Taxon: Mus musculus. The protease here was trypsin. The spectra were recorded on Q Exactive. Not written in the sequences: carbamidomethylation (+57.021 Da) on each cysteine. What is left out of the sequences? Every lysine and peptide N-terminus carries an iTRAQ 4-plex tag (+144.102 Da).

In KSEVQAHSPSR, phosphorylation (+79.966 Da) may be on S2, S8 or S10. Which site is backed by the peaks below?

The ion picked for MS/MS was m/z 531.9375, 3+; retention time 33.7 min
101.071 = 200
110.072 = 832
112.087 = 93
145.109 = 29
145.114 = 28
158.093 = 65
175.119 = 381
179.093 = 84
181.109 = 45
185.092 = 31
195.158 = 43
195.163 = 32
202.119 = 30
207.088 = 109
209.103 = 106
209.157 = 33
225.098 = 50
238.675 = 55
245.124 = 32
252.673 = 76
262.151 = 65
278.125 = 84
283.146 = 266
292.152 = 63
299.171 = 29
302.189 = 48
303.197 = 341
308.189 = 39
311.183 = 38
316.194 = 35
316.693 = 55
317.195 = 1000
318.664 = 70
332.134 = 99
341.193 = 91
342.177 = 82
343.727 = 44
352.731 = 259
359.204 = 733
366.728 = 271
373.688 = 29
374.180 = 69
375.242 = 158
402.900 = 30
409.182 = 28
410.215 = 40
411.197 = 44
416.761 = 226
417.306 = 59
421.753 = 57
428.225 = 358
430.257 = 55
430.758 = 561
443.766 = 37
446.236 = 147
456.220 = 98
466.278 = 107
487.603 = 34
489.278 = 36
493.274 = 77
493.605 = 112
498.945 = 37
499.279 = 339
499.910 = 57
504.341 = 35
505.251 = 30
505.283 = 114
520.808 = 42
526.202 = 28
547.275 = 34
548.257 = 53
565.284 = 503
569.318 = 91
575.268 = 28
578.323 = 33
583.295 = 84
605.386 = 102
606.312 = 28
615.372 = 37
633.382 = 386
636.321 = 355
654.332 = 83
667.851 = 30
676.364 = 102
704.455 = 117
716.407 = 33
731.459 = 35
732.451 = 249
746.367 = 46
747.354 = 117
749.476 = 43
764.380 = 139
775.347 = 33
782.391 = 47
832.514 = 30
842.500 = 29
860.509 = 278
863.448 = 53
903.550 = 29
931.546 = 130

Site: S8. Peptide: KSEVQAHS[+79.9663]PSR. The site that agrees with y2 at 262.151 and y3 at 359.204 is S8 and not S10. Supporting ion data: b3++ at 317.195, b5++ at 430.758 and b3 at 633.382. Fit: S8, not S2.

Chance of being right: 0.99
Peak identities: 101.071 [Q immonium]; 110.072 [H immonium]; 112.087 [R-NH3 immonium]; 145.109 [tag ion]; 158.093 [y1-NH3]; 175.119 [y1]; 181.109 [int AH-CO]; 185.092 [int PS]; 209.103 [int AH]; 209.157 [b1++]; 245.124 [y2-NH3]; 252.673 [b2++]; 262.151 [y2]; 283.146 [y5-H3PO4++]; 299.171 [int VQA]; 308.189 [b3-H2O++]; 317.195 [b3++]; 318.664 [y6-H3PO4++]; 332.134 [y5++]; 341.193 [y3-H2O]; 342.177 [y3-NH3]; 359.204 [y3]; 366.728 [b4++]; 417.306 [b1]; 421.753 [b5-H2O++]; 428.225 [y4-H3PO4]; 430.758 [b5++]; 466.278 [b6++]; 499.279 [precursor-H3PO4+++]; 504.341 [b2]; 526.202 [y4]; 565.284 [y5-H3PO4]; 569.318 [b8-H3PO4++]; 605.386 [a3]; 615.372 [b3-H2O]; 633.382 [b3]; 636.321 [y6-H3PO4]; 704.455 [a4]; 732.451 [b4]; 764.380 [y7-H3PO4]; 832.514 [a5]; 842.500 [b5-H2O]; 860.509 [b5]; 863.448 [y8-H3PO4]; 903.550 [a6]; 931.546 [b6]